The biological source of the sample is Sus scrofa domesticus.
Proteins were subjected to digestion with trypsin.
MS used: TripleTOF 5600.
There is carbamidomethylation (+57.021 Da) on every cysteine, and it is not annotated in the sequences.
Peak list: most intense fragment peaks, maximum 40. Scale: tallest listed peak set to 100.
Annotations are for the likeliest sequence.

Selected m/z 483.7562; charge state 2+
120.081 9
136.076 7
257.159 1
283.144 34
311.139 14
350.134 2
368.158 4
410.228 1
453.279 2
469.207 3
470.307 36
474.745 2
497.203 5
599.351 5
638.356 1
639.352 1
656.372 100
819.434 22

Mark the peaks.
470.307 is y4; 599.351 is y5; 656.372 is y6; 819.434 is y7; 311.139 is b2; 368.158 is b3; 497.203 is b4; 257.159 is y2-17; 453.279 is y4-17; 638.356 is y6-18; 639.352 is y6-17; 283.144 is a2; 469.207 is a4; 474.745 is prec-18^2; 350.134 is YGE internal; 120.081 is F immonium; 136.076 is Y immonium

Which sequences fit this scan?
  FYGEPVVR, probability 99%